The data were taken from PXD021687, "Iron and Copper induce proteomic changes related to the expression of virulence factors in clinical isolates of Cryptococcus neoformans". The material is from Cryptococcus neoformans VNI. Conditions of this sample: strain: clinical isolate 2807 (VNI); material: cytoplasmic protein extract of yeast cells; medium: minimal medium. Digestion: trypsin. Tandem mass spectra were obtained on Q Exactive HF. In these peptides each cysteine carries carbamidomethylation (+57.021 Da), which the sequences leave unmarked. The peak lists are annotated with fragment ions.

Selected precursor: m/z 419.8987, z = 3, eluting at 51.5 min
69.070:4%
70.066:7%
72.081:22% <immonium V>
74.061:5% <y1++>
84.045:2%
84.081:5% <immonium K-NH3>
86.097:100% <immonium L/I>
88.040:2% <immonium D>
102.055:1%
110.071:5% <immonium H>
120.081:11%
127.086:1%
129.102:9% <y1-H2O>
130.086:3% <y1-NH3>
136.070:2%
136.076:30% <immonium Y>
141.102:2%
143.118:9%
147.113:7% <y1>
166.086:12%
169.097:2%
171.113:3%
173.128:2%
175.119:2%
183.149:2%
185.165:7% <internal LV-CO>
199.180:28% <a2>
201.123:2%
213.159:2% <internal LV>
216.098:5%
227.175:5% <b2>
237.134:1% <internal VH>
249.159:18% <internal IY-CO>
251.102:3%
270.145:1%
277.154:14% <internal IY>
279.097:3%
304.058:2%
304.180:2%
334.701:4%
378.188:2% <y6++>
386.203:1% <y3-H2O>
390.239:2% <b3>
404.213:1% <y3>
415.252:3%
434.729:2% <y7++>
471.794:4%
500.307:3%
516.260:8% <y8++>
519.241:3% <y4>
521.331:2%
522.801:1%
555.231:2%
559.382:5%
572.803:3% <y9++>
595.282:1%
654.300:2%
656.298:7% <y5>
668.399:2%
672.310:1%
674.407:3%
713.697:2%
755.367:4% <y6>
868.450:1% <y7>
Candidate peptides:
#1 IIYLVHDE(me)NK [probable]
Molecular formula: C58H92N14O17; From protein: Proteasome subunit alpha type (CNAG_05269, J9VJA7); Location: 202-211; Organism: Cryptococcus neoformans; Neutral mass: 1256.674 Da; Residues whose order the peaks leave open: E8-N9